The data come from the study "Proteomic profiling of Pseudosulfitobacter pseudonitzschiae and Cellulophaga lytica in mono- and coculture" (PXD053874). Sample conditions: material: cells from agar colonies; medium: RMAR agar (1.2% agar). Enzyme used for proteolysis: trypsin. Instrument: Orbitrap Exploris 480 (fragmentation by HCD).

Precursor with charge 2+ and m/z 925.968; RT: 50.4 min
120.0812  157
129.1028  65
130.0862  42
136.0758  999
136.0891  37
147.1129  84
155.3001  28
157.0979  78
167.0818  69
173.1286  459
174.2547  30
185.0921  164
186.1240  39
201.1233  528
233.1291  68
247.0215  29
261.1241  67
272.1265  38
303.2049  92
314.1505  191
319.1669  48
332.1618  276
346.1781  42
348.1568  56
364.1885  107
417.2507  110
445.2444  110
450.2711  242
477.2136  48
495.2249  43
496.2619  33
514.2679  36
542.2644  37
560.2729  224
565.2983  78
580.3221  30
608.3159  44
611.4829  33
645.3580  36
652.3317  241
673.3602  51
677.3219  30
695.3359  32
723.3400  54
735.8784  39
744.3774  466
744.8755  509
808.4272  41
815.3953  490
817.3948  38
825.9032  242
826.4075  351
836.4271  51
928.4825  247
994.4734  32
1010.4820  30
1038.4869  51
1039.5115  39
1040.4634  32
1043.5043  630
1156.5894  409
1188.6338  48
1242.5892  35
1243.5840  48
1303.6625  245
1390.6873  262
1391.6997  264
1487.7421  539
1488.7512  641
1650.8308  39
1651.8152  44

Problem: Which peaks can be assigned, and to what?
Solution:
y1 +K 147.1129
y3 +GV 303.2049
y4 +F 450.2711
y5 +D 565.2983
y6 +S 652.3317
y7 +Y 815.3953
y8 +I 928.4825
y9 +D 1043.5043
y10 +I 1156.5894
y11 +F 1303.6625
y12 +S 1390.6873
y13 +P 1487.7421
y13^2 744.3774
y14^2 +Y 825.9032
b2 +SI 201.1233
b3 +Y 364.1885
b6 +PSF 695.3359
b7 +I 808.4272
y1-H2O 129.1028
y1-NH3 130.0862
y14-NH3^2 817.3948
b3-H2O 346.1781
b6-H2O 677.3219
a2 173.1286
GV internal 157.0979
PS-H2O internal 167.0818
PS internal 185.0921
YP-CO internal 233.1291
YP internal 261.1241
PSF-H2O internal 314.1505
PSF internal 332.1618
YPS internal 348.1568
PSFI internal 445.2444
YPSF internal 495.2249
PSFID internal 560.2729
PSFIDI internal 673.3602
Imm-F 120.0812
Imm-Y 136.0758
y13^2 M+1 744.8755
y14^2 M+1 826.4075
y12 M+1 1391.6997
y13 M+1 1488.7512

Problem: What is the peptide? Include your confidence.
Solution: SIYPSFIDIYSDFGVK (99%)

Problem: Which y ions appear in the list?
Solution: y1, y3, y4, y5, y6, y7, y8, y9, y10, y11, y12, y13 and y14.

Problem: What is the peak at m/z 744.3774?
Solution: The peak at m/z 744.3774 is y13^2: the last 13 residues (PSFIDIYSDFGVK), charge 2+.

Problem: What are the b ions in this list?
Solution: b2, b3, b6 and b7.

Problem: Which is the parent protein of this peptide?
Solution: Amidohydrolase (Celly_0272, F0RH69, Cellulophaga lytica), residues 86 to 101.